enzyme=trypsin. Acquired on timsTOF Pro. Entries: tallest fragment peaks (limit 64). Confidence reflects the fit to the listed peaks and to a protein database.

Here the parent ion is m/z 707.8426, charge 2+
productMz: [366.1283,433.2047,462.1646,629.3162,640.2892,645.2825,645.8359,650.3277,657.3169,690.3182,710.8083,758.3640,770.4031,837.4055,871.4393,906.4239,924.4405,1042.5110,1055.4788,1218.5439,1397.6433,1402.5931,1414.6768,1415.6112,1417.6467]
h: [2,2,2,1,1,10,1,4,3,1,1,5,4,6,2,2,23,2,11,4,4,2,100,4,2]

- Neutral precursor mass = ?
  It comes to 1413.671 Da, via (m/z − 1.00728) × 2.

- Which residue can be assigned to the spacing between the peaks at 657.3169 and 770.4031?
  The gap comes to 113.0862. The residue that fits is leucine or isoleucine (L/I), residue mass 113.0841.

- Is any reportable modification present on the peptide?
  The answer is no.

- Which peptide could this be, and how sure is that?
  DKEGNLLPDEER (prob. 99%)

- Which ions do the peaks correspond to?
  * 433.2047 = y3
* 640.2892 = b6-NH3
* 645.2825 = y5
* 650.3277 = y11^2+
* 657.3169 = b6
* 758.3640 = y6
* 770.4031 = b7
* 871.4393 = y7
* 1042.5110 = y9
* 1414.6768 = prec

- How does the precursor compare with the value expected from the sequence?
  The m/z should be 707.8441 in theory, so the error is -2.1 ppm.

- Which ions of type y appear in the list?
  y3, y5, y6, y7, y9 and y11.

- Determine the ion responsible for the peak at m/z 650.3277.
  The identity of the m/z 650.3277 peak is y11^2+: the last 11 residues (KEGNLLPDEER), charge 2+.